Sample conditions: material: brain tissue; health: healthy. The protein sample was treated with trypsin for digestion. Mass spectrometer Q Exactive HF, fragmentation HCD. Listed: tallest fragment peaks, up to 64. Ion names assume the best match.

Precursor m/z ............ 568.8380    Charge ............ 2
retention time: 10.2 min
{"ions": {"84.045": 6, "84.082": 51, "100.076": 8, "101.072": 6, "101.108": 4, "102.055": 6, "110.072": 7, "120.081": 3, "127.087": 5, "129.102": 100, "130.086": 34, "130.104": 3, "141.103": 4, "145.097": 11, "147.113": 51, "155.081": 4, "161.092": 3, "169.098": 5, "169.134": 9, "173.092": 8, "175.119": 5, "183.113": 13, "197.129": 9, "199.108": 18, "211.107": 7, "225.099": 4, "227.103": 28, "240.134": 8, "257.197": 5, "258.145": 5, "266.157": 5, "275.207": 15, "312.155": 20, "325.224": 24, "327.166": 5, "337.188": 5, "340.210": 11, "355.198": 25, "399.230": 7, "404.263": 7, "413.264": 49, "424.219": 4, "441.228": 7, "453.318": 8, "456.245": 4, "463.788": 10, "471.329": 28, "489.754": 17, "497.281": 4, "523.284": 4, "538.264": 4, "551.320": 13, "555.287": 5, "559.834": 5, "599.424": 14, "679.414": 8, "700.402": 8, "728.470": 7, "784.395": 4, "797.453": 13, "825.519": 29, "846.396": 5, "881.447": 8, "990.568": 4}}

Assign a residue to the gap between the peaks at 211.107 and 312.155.
The observed gap, 101.048, agrees with the residue mass of threonine (T), 101.048.

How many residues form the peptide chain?
10 residues.

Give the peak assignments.
147.113: y1 +K, 275.207: y2 +K, 471.329: y4 +PV, 599.424: y5 +K, 728.470: y6 +E, 825.519: y7 +P, 413.264: y7(2+), 463.788: y8(2+) +T, 211.107: b2 +(pyro)-QV, 312.155: b3 +T, 990.568: b9, 129.102: y1-18, 130.086: y1-17, 257.197: y2-18, 453.318: y4-18, 404.263: y7-18(2+), 84.045: a1, 183.113: a2, 559.834: prec-18(2+), 325.224: int. KPV, 337.188: int. PEK-18, 355.198: int. PEK, 456.245: int. TPEK, 551.320: int. PEKPV, 679.414: int. PEKPVK, 84.082: immonium K-17, 101.072: immonium Q, 101.108: immonium K, 102.055: immonium E, 130.104: y1-18 isotope

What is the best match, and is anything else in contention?
(pyro)-QVTPEKPVKK
Posterior probability: 99%

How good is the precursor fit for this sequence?
The calculated m/z equals 568.8373; accordingly, the error equals +1.2 ppm.

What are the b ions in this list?
b2, b3 and b9.